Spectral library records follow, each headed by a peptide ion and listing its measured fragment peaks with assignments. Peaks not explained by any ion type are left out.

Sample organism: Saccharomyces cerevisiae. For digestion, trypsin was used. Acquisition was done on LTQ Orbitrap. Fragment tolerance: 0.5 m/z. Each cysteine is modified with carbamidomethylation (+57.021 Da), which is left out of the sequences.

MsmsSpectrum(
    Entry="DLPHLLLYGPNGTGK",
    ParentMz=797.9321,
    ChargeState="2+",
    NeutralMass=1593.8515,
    peak_list=[(463.26, 77, "b4"), (548.48, 49, "a5"), (573.27, 241, "y6"), (574.40, 93, "y6 13C"), (576.40, 301, "b5"), (612.46, 44, "y7-18"), (630.44, 613, "y7"), (635.41, 174, "y12(2+)"), (675.12, 200, "y13-18(2+)"), (683.90, 999, "y13(2+)"), (689.51, 235, "b6"), (740.58, 296, "y14(2+)"), (784.28, 180, "b7-18"), (789.15, 135, "p-18(2+)"), (889.52, 50, "y9-17"), (906.47, 408, "y9"), (965.46, 425, "b8"), (1019.47, 551, "y10"), (1022.54, 174, "b9"), (1132.56, 257, "y11"), (1269.61, 77, "y12"), (1290.67, 43, "b12"), (1366.83, 41, "y13"), (1391.57, 52, "b13")]
)
Est. probability: 0.99

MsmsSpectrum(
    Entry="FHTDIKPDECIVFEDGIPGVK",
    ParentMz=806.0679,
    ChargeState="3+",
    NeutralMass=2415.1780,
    peak_list=[(285.19, 67, "b2"), (400.33, 270, "y4"), (501.31, 42, "b4"), (570.52, 106, "y6"), (614.42, 153, "b5"), (615.43, 44, "b5 13C"), (669.82, 82, "b11-18(2+)"), (678.81, 110, "b11(2+)"), (685.45, 147, "y7"), (686.57, 51, "y7 13C"), (728.62, 282, "b12(2+)"), (792.91, 91, "b13-18(2+)"), (866.59, 148, "b14(2+)"), (924.15, 145, "b15(2+)"), (952.46, 93, "b16(2+)"), (958.77, 148, "y17(2+)"), (961.53, 319, "y9"), (962.47, 66, "y9 13C"), (1000.19, 285, "b17-18(2+)"), (1009.22, 999, "b17(2+)"), (1057.72, 123, "b18(2+) or y19-18(2+)"), (1060.58, 219, "y10"), (1061.77, 60, "y10 13C"), (1066.82, 360, "y19(2+)"), (1135.47, 81, "y20(2+) or b20(2+)")]
)
Est. probability: 0.99